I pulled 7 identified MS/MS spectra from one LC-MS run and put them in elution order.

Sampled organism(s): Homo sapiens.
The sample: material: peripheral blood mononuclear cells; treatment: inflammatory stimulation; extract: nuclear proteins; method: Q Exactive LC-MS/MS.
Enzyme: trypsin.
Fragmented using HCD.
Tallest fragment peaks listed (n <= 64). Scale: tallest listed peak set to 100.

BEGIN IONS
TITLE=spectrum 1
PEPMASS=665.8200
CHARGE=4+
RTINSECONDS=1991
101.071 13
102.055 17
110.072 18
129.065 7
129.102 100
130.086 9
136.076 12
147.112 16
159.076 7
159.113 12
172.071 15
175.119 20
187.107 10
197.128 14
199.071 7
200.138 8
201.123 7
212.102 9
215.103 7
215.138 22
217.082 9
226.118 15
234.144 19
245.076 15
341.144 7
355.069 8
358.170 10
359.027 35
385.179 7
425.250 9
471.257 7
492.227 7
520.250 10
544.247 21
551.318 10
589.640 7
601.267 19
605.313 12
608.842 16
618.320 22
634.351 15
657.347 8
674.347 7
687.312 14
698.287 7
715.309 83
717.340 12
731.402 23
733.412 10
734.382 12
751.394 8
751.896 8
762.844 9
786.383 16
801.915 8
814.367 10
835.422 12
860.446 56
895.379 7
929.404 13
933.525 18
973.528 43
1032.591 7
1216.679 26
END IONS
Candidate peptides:
  SRGGGEGNVDETGNNPSVSLKLEESK (confidence 0.90)
Mods: none; Mass error: -6.6 ppm; Taxon: Homo sapiens
Annotated peaks:
y1-H2O 129.102
b8 715.309
y11 1216.679
b6 544.247
y2 234.144
b7 601.267
y8 933.525
imm(E) 102.055
y11²⁺ 608.842
y1 147.112
int. GGG 172.071
a8 687.312
b10 929.404
y5 605.313
y6 733.412
y1-NH3 130.086
y14²⁺ 13C 751.896
y12-NH3²⁺ 657.347
y14²⁺ 751.394
y15²⁺ 801.915
y4 492.227
b8-NH3 698.287
y9 1032.591

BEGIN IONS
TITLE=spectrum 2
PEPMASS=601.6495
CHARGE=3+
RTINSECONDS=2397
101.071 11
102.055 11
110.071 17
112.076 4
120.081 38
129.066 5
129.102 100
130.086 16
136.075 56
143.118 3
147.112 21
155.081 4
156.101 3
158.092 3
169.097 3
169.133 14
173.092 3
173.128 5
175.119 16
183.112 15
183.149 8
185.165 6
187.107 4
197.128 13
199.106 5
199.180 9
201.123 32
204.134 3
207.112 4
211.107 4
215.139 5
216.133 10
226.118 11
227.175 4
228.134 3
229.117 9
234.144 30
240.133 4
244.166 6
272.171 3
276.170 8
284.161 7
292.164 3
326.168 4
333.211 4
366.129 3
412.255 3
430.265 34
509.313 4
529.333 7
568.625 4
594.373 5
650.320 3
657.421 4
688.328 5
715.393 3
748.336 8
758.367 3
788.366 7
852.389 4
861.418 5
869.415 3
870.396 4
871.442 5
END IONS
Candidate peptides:
  EVFKSDYYNKVPVSK (confidence 0.99)
Mods: none; Mass error: +0.9 ppm; Taxon: Homo sapiens
Annotated peaks:
y1-H2O 129.102
imm(Y) 136.075
imm(F) 120.081
y4 430.265
a2 201.123
y2 234.144
y1 147.112
y1-NH3 130.086
int. VP-CO 169.133
int. VP 197.128
a1 102.055
y2-H2O 216.133
b2 229.117
int. FK 276.170
y5 529.333
int. PVS 284.161
b6-H2O 688.328
int. VS 187.107
y6 657.421
b2-H2O 211.107
y3 333.211
int. SDY 366.129
y4-H2O 412.255
int. VS-H2O 169.097

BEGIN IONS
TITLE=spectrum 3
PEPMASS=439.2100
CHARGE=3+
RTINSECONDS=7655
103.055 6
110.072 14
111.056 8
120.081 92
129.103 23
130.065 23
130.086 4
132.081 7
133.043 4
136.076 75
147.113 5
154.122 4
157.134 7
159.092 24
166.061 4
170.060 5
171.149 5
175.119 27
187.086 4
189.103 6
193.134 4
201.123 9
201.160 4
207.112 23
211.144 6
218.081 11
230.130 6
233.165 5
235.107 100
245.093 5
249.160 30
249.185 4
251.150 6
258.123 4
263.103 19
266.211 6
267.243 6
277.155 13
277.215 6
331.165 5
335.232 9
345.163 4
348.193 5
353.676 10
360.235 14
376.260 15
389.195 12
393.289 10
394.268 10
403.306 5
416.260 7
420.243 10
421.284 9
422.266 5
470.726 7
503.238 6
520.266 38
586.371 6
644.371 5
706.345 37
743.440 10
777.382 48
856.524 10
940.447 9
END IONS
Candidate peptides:
  N[Deamidated]FLYAWC[Carbamidomethyl]GKR (confidence 0.90)
Mods: deamidation on N1 and carbamidomethylation on C7; Mass error: -7.4 ppm; Taxon: Homo sapiens
Annotated peaks:
a2 235.107
imm(F) 120.081
imm(Y) 136.076
y6 777.382
y4 520.266
y5 706.345
int. LY-CO 249.160
y1 175.119
imm(W) 159.092
b2 263.103
y3 360.235
int. LY 277.155
y6²⁺ 389.195
y5²⁺ 353.676
y7 940.447
y7²⁺ 470.726
int. AW-CO 230.130
y4-NH3 503.238
b2-H2O 245.093
a3 348.193
int. AW 258.123
y5-NH3²⁺ 345.163
imm(C(cam)) 133.043

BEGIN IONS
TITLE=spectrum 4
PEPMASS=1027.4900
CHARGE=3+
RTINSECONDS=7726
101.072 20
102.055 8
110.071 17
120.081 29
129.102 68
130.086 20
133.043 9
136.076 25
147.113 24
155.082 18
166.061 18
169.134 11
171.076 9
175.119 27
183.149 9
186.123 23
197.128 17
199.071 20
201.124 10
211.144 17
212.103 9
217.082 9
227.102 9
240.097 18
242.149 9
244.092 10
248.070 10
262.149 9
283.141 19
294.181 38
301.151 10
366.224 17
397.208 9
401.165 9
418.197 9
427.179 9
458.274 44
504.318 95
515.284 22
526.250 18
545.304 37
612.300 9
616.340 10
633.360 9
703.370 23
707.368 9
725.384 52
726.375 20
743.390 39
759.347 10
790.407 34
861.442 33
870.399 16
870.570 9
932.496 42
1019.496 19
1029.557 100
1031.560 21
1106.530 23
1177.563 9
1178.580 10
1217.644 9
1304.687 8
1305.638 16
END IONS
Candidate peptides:
  ESIDGKLPSTDQQESC[Carbamidomethyl]SSTPGLEEPLFK with an M+1 precursor (confidence 0.90)
Mods: carbamidomethylation on C16; Taxon: Homo sapiens
Annotated peaks:
y9 1029.557
y4 504.318
y1-H2O 129.102
b7-H2O 725.384
b7 743.390
y2 294.181
imm(F) 120.081
y1 147.113
int. GK 186.123
y9²⁺ 515.284
b2-H2O 199.071
b7-NH3 726.375
imm(Q) 101.072
y1-NH3 130.086
int. PGLEE 526.250
int. PG 155.082
int. LP 211.144
int. DQ 244.092
y5-NH3 616.340
int. SI 201.124
int. SC[Carbamidomethyl] 248.070
int. DGK 301.151
int. PGLE 397.208
b2 217.082
int. EP 227.102
b4-H2O 427.179
y11 1217.644
y5 633.360
b6-H2O 612.300
imm(C(cam)) 133.043
int. LP-CO 183.149
int. PSTD 401.165
y12 1304.687
a1 102.055

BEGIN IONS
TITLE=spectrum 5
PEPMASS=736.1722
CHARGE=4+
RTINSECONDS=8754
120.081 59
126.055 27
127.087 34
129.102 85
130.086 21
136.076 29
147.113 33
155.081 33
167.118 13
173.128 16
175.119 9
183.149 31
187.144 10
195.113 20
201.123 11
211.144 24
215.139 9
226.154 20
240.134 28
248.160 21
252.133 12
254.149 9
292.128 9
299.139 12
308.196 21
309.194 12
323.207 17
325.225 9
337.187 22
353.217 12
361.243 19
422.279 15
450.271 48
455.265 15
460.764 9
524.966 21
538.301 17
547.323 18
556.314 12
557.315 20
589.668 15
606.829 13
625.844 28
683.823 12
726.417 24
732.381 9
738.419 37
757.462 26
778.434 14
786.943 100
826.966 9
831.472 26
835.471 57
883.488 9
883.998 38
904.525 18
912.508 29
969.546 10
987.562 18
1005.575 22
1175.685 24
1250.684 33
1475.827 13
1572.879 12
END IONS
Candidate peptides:
  [Gln->pyro-Glu]-QKPLPPLFTLGPPPPKPNRPPNVDLTK (confidence 0.99)
Mods: cyclisation to pyroglutamate on the N-terminus; Mass error: +0.3 ppm; Taxon: Homo sapiens
Annotated peaks:
y14²⁺ 786.943
y1-H2O 129.102
imm(F) 120.081
y15²⁺ 835.471
b4 450.271
y16²⁺ 883.998
y13²⁺ 738.419
int. GP-CO 127.087
y11 1250.684
y1 147.113
int. GP 155.081
int. PL-CO 183.149
y17²⁺ 912.508
b2 240.134
y11²⁺ 625.844
y23³⁺ 831.472
b7 757.462
b11 1175.685
int. PL 211.144
b9 1005.575
b3 337.187
y1-NH3 130.086
int. PLP 308.196
y14³⁺ 524.966
y2 248.160
y15³⁺ 557.315
int. PP 195.113
int. KP 226.154
y3 361.243
b9-H2O 987.562
b8 904.525
b5 547.323
int. PPK 323.207
a4 422.279
y16³⁺ 589.668
int. PPLF 455.265
y14-NH3²⁺ 778.434
y13 1475.827
int. PP-CO 167.118
y14 1572.879
int. GPP 252.133
a3 309.194
int. PPLFT 556.314
int. TL-CO 187.144
y8 883.488
y15-NH3²⁺ 826.966
int. TL 215.139

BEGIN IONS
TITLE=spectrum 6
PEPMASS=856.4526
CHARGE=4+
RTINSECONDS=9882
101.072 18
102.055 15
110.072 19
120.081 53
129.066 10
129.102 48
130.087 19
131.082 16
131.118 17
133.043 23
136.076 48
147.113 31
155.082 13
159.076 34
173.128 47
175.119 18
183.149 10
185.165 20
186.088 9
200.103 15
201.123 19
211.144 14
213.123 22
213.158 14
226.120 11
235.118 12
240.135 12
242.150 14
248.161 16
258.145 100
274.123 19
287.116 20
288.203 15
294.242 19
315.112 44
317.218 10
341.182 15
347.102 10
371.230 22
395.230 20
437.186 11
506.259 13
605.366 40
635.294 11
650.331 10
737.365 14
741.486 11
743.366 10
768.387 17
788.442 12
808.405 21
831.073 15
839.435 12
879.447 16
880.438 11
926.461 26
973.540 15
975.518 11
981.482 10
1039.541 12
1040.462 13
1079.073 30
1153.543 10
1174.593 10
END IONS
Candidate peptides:
  SAVLQPGC[Carbamidomethyl]PSVGIPHSGYVNAQLEKEVPIFTK (confidence 0.90)
Mods: carbamidomethylation on C8; Mass error: +3.2 ppm; Taxon: Homo sapiens
Annotated peaks:
b3 258.145
imm(F) 120.081
y1-H2O 129.102
imm(Y) 136.076
int. PGC[Carbamidomethyl] 315.112
y5 605.366
b2 159.076
y1 147.113
y19²⁺ 1079.073
imm(C(cam)) 133.043
b4 371.230
y3 395.230
imm(H) 110.072
y1-NH3 130.087
imm(Q) 101.072
a2 131.082
y2 248.161
imm(E) 102.055
int. PSVG 341.182
b3-H2O 240.135

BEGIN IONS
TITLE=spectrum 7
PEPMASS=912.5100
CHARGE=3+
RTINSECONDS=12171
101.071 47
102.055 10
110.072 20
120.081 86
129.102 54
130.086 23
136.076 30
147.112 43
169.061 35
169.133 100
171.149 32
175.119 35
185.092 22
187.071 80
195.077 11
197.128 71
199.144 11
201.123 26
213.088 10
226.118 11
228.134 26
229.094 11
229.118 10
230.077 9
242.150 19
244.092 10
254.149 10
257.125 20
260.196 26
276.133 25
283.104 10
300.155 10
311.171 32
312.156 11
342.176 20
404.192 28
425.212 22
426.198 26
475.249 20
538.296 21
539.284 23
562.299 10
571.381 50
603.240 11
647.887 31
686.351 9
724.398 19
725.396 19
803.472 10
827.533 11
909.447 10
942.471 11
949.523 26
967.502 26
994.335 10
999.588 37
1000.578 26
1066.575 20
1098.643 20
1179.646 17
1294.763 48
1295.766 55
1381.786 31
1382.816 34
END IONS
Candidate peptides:
  EGLPVNNIFQQISPVVGDKQPTILK with an M+1 precursor (confidence 0.90)
Mods: none; Taxon: Homo sapiens
Annotated peaks:
imm(F) 120.081
b2 187.071
y12 13C 1295.766
y1-H2O 129.102
y5 571.381
y12 1294.763
imm(Q) 101.071
y1 147.112
y9 999.588
b2-H2O 169.061
int. PVN 311.171
y12²⁺ 647.887
y13 1381.786
int. FQQ 404.192
y17²⁺ 949.523
y2 260.196
b9-NH3 967.502
y1-NH3 130.086
int. PVNN 425.212
int. PVNNI 538.296
int. NNI 342.176
y10 1098.643
y7 827.533
y15-NH3²⁺ 803.472
b3 300.155
a1 102.055